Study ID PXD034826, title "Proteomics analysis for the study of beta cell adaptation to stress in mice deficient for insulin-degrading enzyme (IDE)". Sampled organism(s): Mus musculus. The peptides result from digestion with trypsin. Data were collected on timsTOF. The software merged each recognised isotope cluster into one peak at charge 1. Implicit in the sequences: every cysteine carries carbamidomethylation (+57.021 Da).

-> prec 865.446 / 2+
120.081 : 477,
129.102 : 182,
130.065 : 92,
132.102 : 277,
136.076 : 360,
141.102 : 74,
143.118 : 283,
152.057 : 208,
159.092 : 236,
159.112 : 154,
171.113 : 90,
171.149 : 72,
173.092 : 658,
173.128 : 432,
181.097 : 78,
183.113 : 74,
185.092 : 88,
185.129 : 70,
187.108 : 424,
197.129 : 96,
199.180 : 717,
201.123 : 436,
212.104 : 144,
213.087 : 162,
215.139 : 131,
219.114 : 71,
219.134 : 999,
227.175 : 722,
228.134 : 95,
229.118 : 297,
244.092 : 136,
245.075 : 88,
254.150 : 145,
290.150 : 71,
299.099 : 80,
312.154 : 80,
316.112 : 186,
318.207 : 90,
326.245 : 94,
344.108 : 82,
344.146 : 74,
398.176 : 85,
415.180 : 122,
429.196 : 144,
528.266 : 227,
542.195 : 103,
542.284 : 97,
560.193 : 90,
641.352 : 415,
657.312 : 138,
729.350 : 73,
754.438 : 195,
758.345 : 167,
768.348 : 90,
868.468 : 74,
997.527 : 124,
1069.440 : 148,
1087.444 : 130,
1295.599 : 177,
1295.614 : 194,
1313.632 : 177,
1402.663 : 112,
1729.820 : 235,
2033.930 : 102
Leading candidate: LIVDEAINEDNSVVSL
Probability: 99%
Elemental formula: C74H124N18O29; Calculated mass: 1728.8782 Da; Share of listed intensity explained: 39%; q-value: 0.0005; Source protein: Transitional endoplasmic reticulum ATPase (Vcp, Q01853)
Peaks accounted for: 132.102: y1 | 199.180: a2 | 201.123: y2-H2O | 219.134: y2 | 227.175: b2 | 316.112: DEA internal | 318.207: y3 | 326.245: b3 | 344.146: VDE internal | 429.196: DEAI internal | 641.352: b6 | 754.438: b7 | 868.468: b8 | 997.527: b9 | 1295.614: b12-H2O | 1313.632: b12